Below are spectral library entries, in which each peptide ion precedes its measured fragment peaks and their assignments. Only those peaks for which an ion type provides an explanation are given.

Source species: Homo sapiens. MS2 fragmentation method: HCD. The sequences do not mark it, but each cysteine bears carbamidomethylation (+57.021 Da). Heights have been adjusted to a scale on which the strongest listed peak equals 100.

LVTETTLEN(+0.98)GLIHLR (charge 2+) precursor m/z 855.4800
mz[110.072]=11 imm H
mz[175.119]=39 y1
mz[185.166]=14 a2
mz[213.161]=10 b2
mz[215.140]=5 internal-TL
mz[231.098]=14 internal-TE
mz[243.135]=9 internal-LE
mz[288.204]=8 y2
mz[296.199]=8 b3-H2O
mz[415.184]=8 internal-LEN(+0.98)G
mz[425.261]=32 y3
mz[708.454]=100 y6
mz[823.480]=79 y7
mz[952.519]=58 y8
mz[1065.612]=13 y9
mz[1166.663]=22 y10
mz[1267.705]=26 y11
Estimated probability: 99%

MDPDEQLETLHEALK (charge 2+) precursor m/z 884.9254
mz[129.102]=8 y1-H2O
mz[130.086]=9 y1-NH3
mz[147.113]=16 y1
mz[185.092]=14 internal-DP-CO
mz[213.088]=81 internal-DP
mz[245.078]=12 internal-DE
mz[247.076]=20 b2
mz[331.235]=44 y3
mz[342.132]=76 internal-PDE
mz[460.277]=24 y4
mz[470.189]=54 internal-PDEQ
mz[597.336]=69 y5
mz[646.843]=16 y11-H2O^2
mz[710.423]=18 y6
mz[761.897]=100 y13^2
mz[811.470]=46 y7
mz[940.516]=88 y8
mz[1053.598]=74 y9
mz[1164.620]=15 y10-NH3
mz[1310.701]=15 y11
Estimated probability: 99%

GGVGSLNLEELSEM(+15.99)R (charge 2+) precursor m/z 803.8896
mz[129.103]=8 internal-GV-CO
mz[145.061]=4 internal-GS
mz[157.098]=2 internal-GV
mz[175.119]=13 y1
mz[196.109]=2 b3-H2O
mz[200.140]=2 internal-LN-CO
mz[201.124]=5 internal-SL
mz[214.119]=12 b3
mz[226.119]=5 internal-VGS-H2O
mz[228.135]=13 internal-LN
mz[243.144]=6 a4
mz[244.130]=5 internal-VGS
mz[258.158]=11 y2-CH4SO
mz[271.140]=11 b4
mz[297.156]=9 internal-SLN-H2O
mz[315.166]=5 internal-SLN
mz[322.155]=20 y2
mz[330.178]=13 a5
mz[340.162]=16 b5-H2O
mz[358.173]=13 b5
mz[372.188]=8 internal-GSLN
mz[387.199]=5 y3-CH4SO
mz[443.262]=18 a6
mz[451.197]=20 y3
mz[453.246]=24 b6-H2O
mz[471.258]=8 b6
mz[474.231]=22 y4-CH4SO
mz[538.230]=64 y4
mz[567.289]=8 b7-H2O
mz[568.274]=18 b7-NH3
mz[585.302]=5 b7
mz[587.315]=20 y5-CH4SO
mz[651.313]=40 y5
mz[670.388]=4 a8
mz[680.367]=6 b8-H2O
mz[681.360]=18 b8-NH3
mz[698.389]=8 b8
mz[716.357]=25 y6-CH4SO
mz[762.345]=5 y6-H2O
mz[780.356]=52 y6
mz[794.887]=5 p-H2O^2
mz[795.386]=8 p-NH3^2
mz[810.406]=5 b9-NH3
mz[845.401]=58 y7-CH4SO
mz[891.385]=11 y7-H2O
mz[909.399]=100 y7
mz[958.486]=36 y8-CH4SO
mz[1004.465]=4 y8-H2O
mz[1022.484]=54 y8
mz[1072.528]=60 y9-CH4SO
mz[1119.508]=7 y9-NH3
mz[1136.528]=83 y9
mz[1185.613]=19 y10-CH4SO
mz[1249.610]=24 y10
mz[1336.644]=10 y11
mz[1393.660]=17 y12
Estimated probability: 99%